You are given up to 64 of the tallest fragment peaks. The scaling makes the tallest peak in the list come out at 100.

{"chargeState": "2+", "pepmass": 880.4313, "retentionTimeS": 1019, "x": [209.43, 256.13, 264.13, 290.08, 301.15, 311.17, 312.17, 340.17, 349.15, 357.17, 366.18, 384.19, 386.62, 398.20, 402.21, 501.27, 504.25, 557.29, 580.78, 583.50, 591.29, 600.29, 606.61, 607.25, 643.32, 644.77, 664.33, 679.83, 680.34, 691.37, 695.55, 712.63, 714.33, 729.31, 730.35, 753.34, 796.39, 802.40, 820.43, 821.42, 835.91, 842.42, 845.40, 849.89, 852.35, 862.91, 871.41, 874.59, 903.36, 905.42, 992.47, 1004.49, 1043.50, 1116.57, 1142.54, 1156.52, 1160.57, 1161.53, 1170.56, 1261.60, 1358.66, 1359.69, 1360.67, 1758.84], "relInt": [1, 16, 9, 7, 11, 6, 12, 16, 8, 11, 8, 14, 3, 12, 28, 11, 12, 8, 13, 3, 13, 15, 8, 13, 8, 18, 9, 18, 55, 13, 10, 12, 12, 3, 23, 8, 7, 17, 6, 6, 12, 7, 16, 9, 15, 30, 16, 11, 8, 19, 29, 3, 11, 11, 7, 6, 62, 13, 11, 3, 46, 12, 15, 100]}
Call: AAGTTPTPAGDESATGLSR
Chance of being right: 0.90
Formula: C71H118N22O30; Theoretical neutral mass: 1758.8384 Da; Intensity explained: 33%; Taxon: Chlamydomonas reinhardtii; Precursor neutral mass: 1758.848 Da; Residues whose order the peaks leave open: A1-T4, P8-A9, G10-D11, A14-R19
Explained peaks:
ion	m/z
y12	1160.57
y14	1358.66
y10	992.47
y15^2	730.35
y14^2	679.83
y8-H2O	802.40
parent-H2O^2	871.41
b7	600.29
b5-H2O	384.19
y12^2	580.78
y7	691.37
y18-H2O^2	835.91
b4	301.15
y12-H2O	1142.54
b13	1156.52
y8	820.43
y13	1261.60

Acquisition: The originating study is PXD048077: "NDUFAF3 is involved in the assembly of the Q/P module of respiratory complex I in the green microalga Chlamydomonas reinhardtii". Sample organism: Chlamydomonas reinhardtii. Conditions of this sample: material: purified mitochondria; extract: immunoprecipitation eluate. Digestion of the proteins employed trypsin. The mass spectrometer used for acquisition was Q Exactive.